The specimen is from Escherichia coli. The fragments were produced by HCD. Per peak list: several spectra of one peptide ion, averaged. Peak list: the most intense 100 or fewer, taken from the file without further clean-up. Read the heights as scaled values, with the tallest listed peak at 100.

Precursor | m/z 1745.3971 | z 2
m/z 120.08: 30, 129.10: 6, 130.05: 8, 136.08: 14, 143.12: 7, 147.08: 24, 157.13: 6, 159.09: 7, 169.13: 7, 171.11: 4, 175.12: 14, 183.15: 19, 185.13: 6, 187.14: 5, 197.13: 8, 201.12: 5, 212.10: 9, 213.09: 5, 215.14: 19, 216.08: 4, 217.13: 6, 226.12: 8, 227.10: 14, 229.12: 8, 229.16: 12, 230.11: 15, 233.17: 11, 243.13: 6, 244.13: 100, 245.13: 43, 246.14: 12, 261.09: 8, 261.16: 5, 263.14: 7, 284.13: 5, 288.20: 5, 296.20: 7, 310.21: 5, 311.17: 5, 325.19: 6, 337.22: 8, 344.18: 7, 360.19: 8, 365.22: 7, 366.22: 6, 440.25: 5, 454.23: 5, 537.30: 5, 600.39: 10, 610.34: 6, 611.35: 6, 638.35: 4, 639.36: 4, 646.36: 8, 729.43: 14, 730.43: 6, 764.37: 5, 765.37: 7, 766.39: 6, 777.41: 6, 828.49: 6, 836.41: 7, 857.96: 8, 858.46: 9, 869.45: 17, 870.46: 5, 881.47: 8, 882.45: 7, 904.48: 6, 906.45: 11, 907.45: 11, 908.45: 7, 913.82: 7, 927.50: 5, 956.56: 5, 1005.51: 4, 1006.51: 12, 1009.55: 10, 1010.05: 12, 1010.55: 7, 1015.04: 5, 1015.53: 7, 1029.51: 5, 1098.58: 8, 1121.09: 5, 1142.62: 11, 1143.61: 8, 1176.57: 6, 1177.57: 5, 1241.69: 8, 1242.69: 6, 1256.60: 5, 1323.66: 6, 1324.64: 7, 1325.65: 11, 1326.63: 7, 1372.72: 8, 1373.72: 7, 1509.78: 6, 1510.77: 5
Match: FIQIHLEMEDSLP(ox)LVQAHMVADQVEQAILR
Probability: 0.75
Alternative assignments: FIQIHLEM(ox)EDSLPLVQAHMVADQVEQAILR (0.20)
Positional isomers that this scan does not fully resolve.
Source protein: Cation-efflux pump FieF (fieF, P69380)
Ion assignments, taking the likeliest candidate: 120.08 is imm F | 175.12 is y1 | 233.17 is a2 | 261.16 is b2 | 288.20 is y2 | 600.39 is y5 | 639.36 is b5 | 729.43 is y6 | 730.43 is y6 13C | 828.49 is y7 | 882.45 is b15-H2O 2+ | 904.48 is y16 2+ | 956.56 is y8 | 1142.62 is y10 | 1143.61 is y10 13C | 1241.69 is y11 | 1242.69 is y11 13C | 1256.60 is b10 | 1325.65 is b11-H2O | 1326.63 is b11-NH3 | 1372.72 is y12 | 1373.72 is y12 13C | 1509.78 is y13 | 1510.77 is y13 13C